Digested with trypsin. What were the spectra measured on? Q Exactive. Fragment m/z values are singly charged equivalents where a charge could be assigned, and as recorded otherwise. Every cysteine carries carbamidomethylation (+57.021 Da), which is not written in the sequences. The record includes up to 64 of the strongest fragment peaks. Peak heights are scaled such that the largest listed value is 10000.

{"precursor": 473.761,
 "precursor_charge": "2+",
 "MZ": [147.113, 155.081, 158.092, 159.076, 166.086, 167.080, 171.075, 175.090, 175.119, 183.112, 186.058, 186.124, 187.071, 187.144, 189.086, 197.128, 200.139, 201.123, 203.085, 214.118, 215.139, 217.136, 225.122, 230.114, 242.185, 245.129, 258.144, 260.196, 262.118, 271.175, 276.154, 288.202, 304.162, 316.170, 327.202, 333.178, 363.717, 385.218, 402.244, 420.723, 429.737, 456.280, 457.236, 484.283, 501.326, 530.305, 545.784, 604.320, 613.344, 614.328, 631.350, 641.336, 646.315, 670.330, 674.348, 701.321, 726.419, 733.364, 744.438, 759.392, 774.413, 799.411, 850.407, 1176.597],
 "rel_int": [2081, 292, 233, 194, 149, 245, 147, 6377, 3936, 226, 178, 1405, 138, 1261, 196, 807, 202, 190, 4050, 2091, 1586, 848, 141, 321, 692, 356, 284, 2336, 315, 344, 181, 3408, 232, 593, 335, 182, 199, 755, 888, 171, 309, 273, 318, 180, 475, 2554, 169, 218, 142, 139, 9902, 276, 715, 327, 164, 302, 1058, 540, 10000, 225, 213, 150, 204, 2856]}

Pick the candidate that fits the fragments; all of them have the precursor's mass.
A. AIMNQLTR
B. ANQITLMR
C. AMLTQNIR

C.

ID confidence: 0.99
Marked peaks: y1-NH3 (158.092), a2 (175.090), y1 (175.119), internal LT-CO (187.144), internal LT-H2O (197.128), b2 (203.085), internal LT (215.139), internal ML-CO (217.136), internal TQ (230.114), internal ML (245.129), y2-NH3 (271.175), y2 (288.202), b3 (316.170), y6-H2O++ (363.717), y3-NH3 (385.218), y3 (402.244), y4 (530.305), y5-H2O (613.344), y5-NH3 (614.328), y5 (631.350), y6-H2O (726.419), y6 (744.438)